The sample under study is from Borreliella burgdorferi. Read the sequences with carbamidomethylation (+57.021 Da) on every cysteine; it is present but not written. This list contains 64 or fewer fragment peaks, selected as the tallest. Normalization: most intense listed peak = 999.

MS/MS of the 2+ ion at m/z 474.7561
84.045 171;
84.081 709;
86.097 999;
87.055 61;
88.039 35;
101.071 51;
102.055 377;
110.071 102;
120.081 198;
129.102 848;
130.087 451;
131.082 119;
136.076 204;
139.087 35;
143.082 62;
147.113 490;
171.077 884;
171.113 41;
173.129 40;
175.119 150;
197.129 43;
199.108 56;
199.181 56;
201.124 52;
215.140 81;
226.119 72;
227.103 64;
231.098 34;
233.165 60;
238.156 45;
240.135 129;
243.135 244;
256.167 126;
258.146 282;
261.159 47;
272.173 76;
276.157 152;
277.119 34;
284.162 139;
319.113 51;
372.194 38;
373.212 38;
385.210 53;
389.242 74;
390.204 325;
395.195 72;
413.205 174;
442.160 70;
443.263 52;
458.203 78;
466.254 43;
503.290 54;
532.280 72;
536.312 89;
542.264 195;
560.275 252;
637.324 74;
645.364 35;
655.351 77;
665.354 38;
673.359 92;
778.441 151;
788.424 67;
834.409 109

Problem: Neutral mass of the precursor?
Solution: From (m/z − 1.00728) × 2 we get 947.498 Da.

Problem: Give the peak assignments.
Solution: 147.11 is y1 +K; 536.31 is y4 +KNF; 665.35 is y5 +E; 778.44 is y6 +L; 171.08 is b1 +(+42.01)-Q; 284.16 is b2 +L; 413.21 is b3 +E; 655.35 is b5 +KN; 129.10 is y1-H2O; 130.09 is y1-NH3; 395.20 is b3-H2O; 637.32 is b5-H2O; 143.08 is a1; 256.17 is a2; 385.21 is a3; 466.25 is parent-NH3(2+); 215.14 is LE-CO internal; 240.14 is EK-H2O internal; 243.14 is LE internal; 258.15 is EK internal; 372.19 is EKN internal; 84.05 is Imm-E-H2O; 84.08 is Imm-K-NH3; 86.10 is Imm-L/I; 87.06 is Imm-N; 101.07 is Imm-Q; 102.06 is Imm-E; 120.08 is Imm-F

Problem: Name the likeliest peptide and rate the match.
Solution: (+42.01)-QLEKNFK
Match probability: 90%